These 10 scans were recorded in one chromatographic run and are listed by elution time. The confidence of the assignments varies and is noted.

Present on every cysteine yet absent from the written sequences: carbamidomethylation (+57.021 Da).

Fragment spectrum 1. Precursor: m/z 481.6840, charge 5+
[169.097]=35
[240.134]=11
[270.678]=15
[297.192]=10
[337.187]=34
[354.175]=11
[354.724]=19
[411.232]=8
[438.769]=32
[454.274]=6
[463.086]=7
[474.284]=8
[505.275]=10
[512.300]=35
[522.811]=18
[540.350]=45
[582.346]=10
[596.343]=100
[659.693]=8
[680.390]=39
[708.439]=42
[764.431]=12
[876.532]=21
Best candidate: K[GG]DVKKPAAAPAPAPAPAPAPAKPK with an M+1 precursor (40%); or KDVK[GG]KPAAAPAPAPAPAPAPAKPK with an M+1 precursor (25%); or KDVKK[GG]PAAAPAPAPAPAPAPAKPK with an M+1 precursor (25%)
The site of the modification is ambiguous.
Matched peaks (first sequence):
b11++	596.343
y5	540.350
y7	708.439
b13++	680.390
PA internal	169.097
b9++	512.300
APAP internal	337.187
y9++	438.769
y9	876.532
y7++	354.724
y11++	522.811
y5++	270.678
b15++	764.431
PAA internal	240.134
PAPAPA internal	505.275
KPA internal	297.192
y10++	474.284

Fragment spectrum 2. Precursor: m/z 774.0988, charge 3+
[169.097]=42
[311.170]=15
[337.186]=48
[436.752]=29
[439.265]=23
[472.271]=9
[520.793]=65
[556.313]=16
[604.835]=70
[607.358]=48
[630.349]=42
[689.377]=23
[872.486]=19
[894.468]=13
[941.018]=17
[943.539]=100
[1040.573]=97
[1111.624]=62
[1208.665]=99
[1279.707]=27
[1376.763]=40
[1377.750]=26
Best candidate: KPAAAPAPAPAPAPAPAK[GG]PKEEK with an M+1 precursor (85%)
Calculated monoisotopic mass: 2318.2747 Da
Matched peaks:
b11	943.539
b14	1208.665
b12	1040.573
b14++	604.835
b12++	520.793
b13	1111.624
APAP internal	337.186
b7	607.358
y5	630.349
PA internal	169.097
b16	1376.763
b10++	436.752
b15	1279.707
b5	439.265
b10	872.486
y18++	941.018
b13++	556.313
PAAA internal	311.170
b11++	472.271

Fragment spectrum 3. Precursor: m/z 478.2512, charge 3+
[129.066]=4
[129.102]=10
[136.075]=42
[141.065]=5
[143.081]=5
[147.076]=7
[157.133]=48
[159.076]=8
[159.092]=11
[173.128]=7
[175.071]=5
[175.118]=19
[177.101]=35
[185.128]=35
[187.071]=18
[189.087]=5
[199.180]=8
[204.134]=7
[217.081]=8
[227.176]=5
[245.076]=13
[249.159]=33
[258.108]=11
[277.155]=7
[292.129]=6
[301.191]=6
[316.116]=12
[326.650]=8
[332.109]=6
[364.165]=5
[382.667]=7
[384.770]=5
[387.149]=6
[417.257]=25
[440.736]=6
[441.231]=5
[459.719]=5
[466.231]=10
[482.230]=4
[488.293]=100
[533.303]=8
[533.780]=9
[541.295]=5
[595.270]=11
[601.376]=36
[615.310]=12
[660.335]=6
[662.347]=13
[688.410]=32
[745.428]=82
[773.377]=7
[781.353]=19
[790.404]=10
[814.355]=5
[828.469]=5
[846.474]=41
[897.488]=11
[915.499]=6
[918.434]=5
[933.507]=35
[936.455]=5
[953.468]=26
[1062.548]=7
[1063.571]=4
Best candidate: LAADESTGSIAK[GG]R (99%)
Calculated monoisotopic mass: 1431.7318 Da
Matched peaks:
y3	488.293
y6	745.428
a2	157.133
y7	846.474
y4	601.376
b2	185.128
y8	933.507
y5	688.410
y2	417.257
y1	175.118
AD internal	187.071
DE internal	245.076
AAD internal	258.108
TG internal	159.076
ES internal	217.081
y9	1062.548
y12++	660.335
AADE internal	387.149
DES internal	332.109
y4++	301.191
y8-H2O	915.499
ST internal	189.087
b9-H2O	814.355
y7-H2O	828.469
TG-H2O internal	141.065
AA internal	143.081

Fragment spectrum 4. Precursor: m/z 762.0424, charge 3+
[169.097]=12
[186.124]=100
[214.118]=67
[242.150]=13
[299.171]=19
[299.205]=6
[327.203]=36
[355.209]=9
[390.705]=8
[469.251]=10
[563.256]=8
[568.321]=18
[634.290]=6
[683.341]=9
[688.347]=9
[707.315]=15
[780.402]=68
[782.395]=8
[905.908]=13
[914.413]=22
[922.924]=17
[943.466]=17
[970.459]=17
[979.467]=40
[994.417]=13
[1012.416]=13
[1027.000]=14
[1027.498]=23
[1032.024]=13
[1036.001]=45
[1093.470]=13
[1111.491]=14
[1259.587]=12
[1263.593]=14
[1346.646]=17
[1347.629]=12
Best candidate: NVIIW[Trp->Kynurenin]GNHSSTQYPDVNHAK (85%)
Calculated monoisotopic mass: 2283.1032 Da
Matched peaks:
a2	186.124
y7	780.402
b2	214.118
y18++	1036.001
y17++	979.467
b3	327.203
y18-NH3++	1027.498
y16-NH3++	914.413
y5	568.321
y12	1346.646
y8	943.466
y16++	922.924
y17-H2O++	970.459
y18-H2O++	1027.000
y11	1259.587
y4	469.251
y3	355.209
y6	683.341
y7++	390.705
PDVNH internal	563.256
a3	299.205

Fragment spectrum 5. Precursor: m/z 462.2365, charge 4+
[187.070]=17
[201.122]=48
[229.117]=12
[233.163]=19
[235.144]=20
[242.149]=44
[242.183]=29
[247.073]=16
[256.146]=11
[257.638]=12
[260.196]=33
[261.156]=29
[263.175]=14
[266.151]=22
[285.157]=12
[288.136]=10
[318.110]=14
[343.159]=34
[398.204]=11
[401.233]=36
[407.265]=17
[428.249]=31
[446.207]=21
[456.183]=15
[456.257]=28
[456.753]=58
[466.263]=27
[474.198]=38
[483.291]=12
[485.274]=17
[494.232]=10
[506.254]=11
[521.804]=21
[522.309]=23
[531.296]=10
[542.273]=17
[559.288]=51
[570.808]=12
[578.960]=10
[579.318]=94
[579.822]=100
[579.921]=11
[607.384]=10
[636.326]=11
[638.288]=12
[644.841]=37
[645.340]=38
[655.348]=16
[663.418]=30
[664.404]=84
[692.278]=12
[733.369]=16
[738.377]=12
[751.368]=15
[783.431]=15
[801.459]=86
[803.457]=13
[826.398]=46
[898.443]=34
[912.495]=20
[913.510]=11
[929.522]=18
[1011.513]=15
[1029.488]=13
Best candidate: unknown

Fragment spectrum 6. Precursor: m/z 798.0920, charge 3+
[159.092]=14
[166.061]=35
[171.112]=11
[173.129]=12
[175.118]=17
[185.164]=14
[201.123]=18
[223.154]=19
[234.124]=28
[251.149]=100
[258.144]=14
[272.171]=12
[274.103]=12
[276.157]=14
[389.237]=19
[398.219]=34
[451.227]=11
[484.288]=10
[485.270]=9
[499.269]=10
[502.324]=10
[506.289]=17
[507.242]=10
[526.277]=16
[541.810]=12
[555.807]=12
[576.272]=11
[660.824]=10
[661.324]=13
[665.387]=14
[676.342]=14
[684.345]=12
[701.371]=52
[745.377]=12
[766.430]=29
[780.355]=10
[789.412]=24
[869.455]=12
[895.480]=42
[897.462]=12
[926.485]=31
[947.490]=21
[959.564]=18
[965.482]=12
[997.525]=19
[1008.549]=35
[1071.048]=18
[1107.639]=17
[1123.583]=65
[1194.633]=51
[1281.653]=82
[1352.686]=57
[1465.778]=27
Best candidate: IHFGATGK[GG]LASADIETYLLEK with an M+1 precursor (99%)
Calculated monoisotopic mass: 2390.2482 Da
Matched peaks:
b2	251.149
y11	1281.653
y9	1123.583
y12	1352.686
y10	1194.633
y7	895.480
y8	1008.549
b3	398.219
b8	926.485
y6	766.430
y13	1465.778
y18++	997.525
a2	223.154
y3	389.237
y19++	1071.048
b5	526.277
y2	276.157
y2-H2O	258.144
y5	665.387
b7	684.345
b10++	555.807
SAD internal	274.103
GK[GG]LA internal	484.288
IETY internal	507.242
y4	502.324

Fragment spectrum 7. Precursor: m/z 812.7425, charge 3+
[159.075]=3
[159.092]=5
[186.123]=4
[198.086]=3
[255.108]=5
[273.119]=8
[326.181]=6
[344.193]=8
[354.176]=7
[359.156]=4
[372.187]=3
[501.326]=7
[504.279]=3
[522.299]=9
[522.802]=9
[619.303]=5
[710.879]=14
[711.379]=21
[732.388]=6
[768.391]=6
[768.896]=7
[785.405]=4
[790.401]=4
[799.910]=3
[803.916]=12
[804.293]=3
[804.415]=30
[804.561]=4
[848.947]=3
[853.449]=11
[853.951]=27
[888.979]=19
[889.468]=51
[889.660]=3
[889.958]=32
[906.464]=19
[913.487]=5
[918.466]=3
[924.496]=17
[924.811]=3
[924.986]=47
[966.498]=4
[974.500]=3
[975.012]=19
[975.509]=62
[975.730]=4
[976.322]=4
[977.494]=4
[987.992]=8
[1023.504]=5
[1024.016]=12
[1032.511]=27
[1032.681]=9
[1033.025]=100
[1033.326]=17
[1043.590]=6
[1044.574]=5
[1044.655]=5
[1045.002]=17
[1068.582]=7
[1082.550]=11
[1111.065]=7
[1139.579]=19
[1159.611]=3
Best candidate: GTGGVDTAAVADVYDISN[Deamidated]IDRIGR (70%)
Matched peaks:
y19++	1033.025
y18++	975.509
y16++	889.468
y17++	924.986
y14++	804.415
y15++	853.951
y12++	711.379
y22++	1139.579
y19-H2O++	1024.016
y20++	1082.550
y9++	522.802
a5	344.193
b4	273.119
y21++	1111.065
y13++	768.896
b5-H2O	354.176
y4	501.326
y8-H2O	913.487
y9	1044.574
b4-H2O	255.108
y18-H2O++	966.498
DTAA internal	359.156
b3-H2O	198.086
b5	372.187
y10	1159.611
b2	159.075

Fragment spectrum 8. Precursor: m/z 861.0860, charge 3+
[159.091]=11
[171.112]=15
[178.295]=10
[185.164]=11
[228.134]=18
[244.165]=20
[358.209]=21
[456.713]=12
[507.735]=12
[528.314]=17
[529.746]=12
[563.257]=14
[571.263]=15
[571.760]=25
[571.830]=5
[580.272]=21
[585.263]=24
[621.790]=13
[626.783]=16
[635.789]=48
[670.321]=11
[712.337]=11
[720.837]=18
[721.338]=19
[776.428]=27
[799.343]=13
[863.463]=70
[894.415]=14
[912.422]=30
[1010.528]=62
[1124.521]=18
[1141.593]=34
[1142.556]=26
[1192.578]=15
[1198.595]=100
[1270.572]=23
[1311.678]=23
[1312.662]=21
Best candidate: TPGTW[Dioxidation]SHITEQIGMFSFTGLNPK (80%)
Matched peaks:
y11	1198.595
y8	863.463
y9	1010.528
b11++	635.789
b8	912.422
y7	776.428
b10++	571.760
b11	1270.572
y12	1311.678
y3	358.209
y2	244.165
b13++ iso1	721.338
b13++	720.837
a3	228.134
y5	528.314
b11-H2O++	626.783
a2	171.112
b8-H2O	894.415
b7	799.343
b8++	456.713
W immonium	159.091

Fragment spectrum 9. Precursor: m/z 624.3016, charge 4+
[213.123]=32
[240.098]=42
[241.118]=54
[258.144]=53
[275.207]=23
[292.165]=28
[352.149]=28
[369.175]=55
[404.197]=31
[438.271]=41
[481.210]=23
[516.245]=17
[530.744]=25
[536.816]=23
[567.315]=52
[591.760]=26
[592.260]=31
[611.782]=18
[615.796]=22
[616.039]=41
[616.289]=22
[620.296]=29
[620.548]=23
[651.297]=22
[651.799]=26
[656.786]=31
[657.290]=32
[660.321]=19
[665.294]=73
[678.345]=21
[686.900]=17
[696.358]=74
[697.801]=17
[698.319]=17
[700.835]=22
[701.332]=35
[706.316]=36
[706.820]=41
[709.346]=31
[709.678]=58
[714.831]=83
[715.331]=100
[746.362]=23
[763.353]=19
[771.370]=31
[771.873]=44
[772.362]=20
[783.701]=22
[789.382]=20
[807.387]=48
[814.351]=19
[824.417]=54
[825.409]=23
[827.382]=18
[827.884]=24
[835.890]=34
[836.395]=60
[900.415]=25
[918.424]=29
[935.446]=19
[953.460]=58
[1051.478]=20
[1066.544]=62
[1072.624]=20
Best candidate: LQQFFN[Ammonia-loss]HHM[Oxidation]FVLEQEEYKK (25%); or LQ[Ammonia-loss]QFFNHHM[Oxidation]FVLEQEEYKK (25%); or LQQ[Ammonia-loss]FFNHHM[Oxidation]FVLEQEEYKK (20%)
The site of the modification is ambiguous.
Matched peaks (first sequence):
b11++ iso1	715.331
b11++	714.831
y5	696.358
b10++	665.294
y8	1066.544
b13++ iso1	836.395
y7	953.460
y6	824.417
y4	567.315
y6-NH3	807.387
b12++ iso1	771.873
y3	438.271
b11-NH3++ iso1	706.820
b11-NH3++	706.316
b13++	835.890
b10-NH3++ iso1	657.290
b12++	771.370
y6-NH3++	404.197
b10-NH3++	656.786
b9++ iso1	592.260
b9++	591.760
b13-NH3++ iso1	827.884
y2	275.207
y5-H2O	678.345
y7-H2O	935.446
b13-NH3++	827.382

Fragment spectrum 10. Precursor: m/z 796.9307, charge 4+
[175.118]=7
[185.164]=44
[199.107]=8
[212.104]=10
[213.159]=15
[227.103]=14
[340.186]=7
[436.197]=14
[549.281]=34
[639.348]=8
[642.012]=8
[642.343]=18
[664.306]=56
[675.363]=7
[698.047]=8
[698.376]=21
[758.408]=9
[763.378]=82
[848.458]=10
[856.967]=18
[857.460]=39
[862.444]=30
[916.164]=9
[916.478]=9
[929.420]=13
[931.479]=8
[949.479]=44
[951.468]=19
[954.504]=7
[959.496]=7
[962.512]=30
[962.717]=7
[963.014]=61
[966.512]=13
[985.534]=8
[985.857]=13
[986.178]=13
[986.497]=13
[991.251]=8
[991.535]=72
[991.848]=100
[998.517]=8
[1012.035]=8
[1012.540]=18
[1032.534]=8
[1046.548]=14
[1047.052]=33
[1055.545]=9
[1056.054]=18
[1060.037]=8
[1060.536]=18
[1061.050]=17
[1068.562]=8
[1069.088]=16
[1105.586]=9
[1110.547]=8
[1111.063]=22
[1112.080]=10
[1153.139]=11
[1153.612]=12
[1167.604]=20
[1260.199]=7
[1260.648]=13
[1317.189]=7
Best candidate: VIPELNGKLTGMAFRVPTPN[Deamidated]VSVVDLTCR (85%)
Calculated monoisotopic mass: 3183.6784 Da
Matched peaks:
y6	763.378
y27+++	991.535
y5	664.306
a2	185.164
y8	949.479
y15++	857.460
y4	549.281
y7	862.444
y20++	1111.063
y21++	1167.604
y19++	1060.536
b20++	1069.088
b2	213.159
y3	436.197
PE internal	227.103
y11	1260.648
y17++	966.512
b22-NH3++	1153.612
b22-H2O++	1153.139
y15-H2O++	848.458
y25+++	916.164
y8-H2O	931.479
PT internal	199.107
PELNGK internal	639.348
y1	175.118
IPE internal	340.186
y24++	1317.189

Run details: Sample species: Mus musculus. Recorded for this sample: material: tibialis anterior muscle (pooled); extract: diGly (K-ε-GG) ubiquitin remnant peptide enrichment. Enzyme: trypsin. Instrument: Orbitrap Fusion Lumos; fragmentation: HCD.